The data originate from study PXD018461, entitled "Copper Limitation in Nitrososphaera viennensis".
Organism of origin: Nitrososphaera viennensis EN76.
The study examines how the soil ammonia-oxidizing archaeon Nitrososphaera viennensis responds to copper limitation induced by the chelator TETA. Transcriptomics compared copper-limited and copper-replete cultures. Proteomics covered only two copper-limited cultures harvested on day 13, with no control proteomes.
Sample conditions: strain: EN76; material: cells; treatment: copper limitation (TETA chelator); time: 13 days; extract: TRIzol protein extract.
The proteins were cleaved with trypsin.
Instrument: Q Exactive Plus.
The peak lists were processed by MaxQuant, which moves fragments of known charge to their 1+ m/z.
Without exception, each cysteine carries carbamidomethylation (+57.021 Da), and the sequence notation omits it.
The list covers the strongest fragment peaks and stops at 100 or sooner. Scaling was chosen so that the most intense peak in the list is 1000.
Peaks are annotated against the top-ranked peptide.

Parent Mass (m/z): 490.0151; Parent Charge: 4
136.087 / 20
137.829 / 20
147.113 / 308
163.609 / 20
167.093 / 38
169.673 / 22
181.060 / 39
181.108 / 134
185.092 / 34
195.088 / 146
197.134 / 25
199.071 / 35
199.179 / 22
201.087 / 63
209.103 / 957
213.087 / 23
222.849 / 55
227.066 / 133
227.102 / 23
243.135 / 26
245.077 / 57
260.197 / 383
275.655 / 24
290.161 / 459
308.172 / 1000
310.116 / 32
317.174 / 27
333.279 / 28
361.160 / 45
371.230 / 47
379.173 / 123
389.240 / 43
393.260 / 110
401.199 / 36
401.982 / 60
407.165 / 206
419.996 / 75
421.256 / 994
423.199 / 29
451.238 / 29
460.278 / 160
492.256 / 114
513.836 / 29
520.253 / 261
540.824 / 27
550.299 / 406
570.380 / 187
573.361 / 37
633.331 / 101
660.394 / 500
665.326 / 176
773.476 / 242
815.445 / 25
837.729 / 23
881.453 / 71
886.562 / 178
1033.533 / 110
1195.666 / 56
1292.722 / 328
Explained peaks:
* 308.172 = b3
* 421.256 = b4
* 209.103 = b2
* 660.394 = y6
* 290.161 = b3-H2O
* 550.299 = b5
* 260.197 = y2
* 1292.722 = y12
* 147.113 = y1
* 520.253 = int(PDGHL)
* 773.476 = y7
* 407.165 = int(PDGH)
* 886.562 = y8
* 665.326 = b6
* 460.278 = y4
* 195.088 = int(GH)
* 181.108 = a2
* 227.066 = int(ED-H2O)
* 393.260 = a4
* 201.087 = int(AE)
* 245.077 = int(ED)
* 1195.666 = y11
* 371.230 = y3-H2O
* 389.240 = y3
* 167.093 = int(GH-CO)
* 573.361 = y5
* 185.092 = int(DP-CO)
* 310.116 = int(DGH)
* 423.199 = int(DGHL)
* 540.824 = y10^2
* 243.135 = int(IE)
* 275.655 = b5^2
* 213.087 = int(DP)
What it could be:
* HAVIEDPDGHLISIAEIK (99%)
Calculated monoisotopic mass: 1956.0316 Da
Error: -0.2 ppm
Share of listed intensity explained: 85%
Cleavages seen: 15 of 17
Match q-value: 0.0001
From protein: Putative glyoxalase/bleomycin resistance protein/dioxygenase (NVIE_003830, A0A060HGV2)
Organism: Nitrososphaera viennensis
Neutral mass: 1956.031 Da
Order not fixed by the main ion series: H1-A2, G9-H10